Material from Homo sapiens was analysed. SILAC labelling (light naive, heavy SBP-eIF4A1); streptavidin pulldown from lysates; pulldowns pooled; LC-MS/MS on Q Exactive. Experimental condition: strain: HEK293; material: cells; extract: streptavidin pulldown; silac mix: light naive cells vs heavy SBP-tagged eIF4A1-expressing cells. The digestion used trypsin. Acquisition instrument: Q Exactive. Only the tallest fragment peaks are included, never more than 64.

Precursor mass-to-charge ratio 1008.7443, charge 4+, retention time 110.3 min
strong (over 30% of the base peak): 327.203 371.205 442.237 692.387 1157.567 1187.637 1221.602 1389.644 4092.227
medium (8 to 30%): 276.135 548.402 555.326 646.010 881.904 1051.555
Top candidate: NLVWTSGISALDGEFQSASEVDFYIDK[Label:13C(6)15N(2)]DMIHIADTK[Label:13C(6)15N(2)]
Confidence in the match: tentative, 60%
Other contenders: something unlisted [tentative, 40%]
Measured neutral mass: 4030.948 Da
What each peak is: {"327.20": "b3", "1157.57": "y20++", "692.39": "y6", "1187.64": "y10", "442.24": "y4", "1221.60": "y21++", "371.21": "y3", "276.14": "int FQ", "555.33": "y5"}